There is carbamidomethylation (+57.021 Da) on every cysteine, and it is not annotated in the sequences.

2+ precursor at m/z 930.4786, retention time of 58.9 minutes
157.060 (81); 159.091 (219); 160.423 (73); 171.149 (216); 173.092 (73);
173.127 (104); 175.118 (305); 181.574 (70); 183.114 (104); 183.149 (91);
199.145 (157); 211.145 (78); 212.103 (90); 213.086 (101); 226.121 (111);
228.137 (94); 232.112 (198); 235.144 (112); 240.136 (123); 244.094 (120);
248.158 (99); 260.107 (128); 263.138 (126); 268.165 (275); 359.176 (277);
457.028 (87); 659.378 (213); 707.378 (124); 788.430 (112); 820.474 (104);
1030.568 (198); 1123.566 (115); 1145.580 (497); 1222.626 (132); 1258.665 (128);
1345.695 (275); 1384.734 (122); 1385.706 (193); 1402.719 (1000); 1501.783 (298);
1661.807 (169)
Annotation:
  171.149 a2
  175.118 y1
  199.145 b2
  232.112 internal-VC-CO
  260.107 internal-VC
  359.176 b3
  659.378 y6
  788.430 y7
  1030.568 y9
  1145.580 y10
  1258.665 y11
  1345.695 y12
  1384.734 y13-H2O
  1385.706 y13-NH3
  1402.719 y13
  1501.783 y14
  1661.807 y15
ID: VVCVGSIDELEQLSGVR
P(correct): 0.99
Elemental formula: C78H134N22O28S
Calculated mass: 1858.9459 Da
Precursor error: -1.7 ppm
Explained intensity: 62%
Bonds covered: 10 of 16
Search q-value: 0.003
Precursor neutral mass: 1858.943 Da
Cleavage: one end was not made by the enzyme
Order taken from the database: E9-L10, Q12-V16

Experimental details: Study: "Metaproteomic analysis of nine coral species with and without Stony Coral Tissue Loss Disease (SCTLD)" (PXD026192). Metaproteomic survey of the coral holobiont in nine reef-building coral species sampled as apparently healthy colonies or colonies with Stony Coral Tissue Loss Disease (SCTLD), to find molecular traits of disease progression shared across species. The runs here cover six species. The sample: organism: Meandrina meandrites; material: coral nubbin (tissue with skeleton). Digest: trypsin. Which instrument? Orbitrap Fusion Lumos.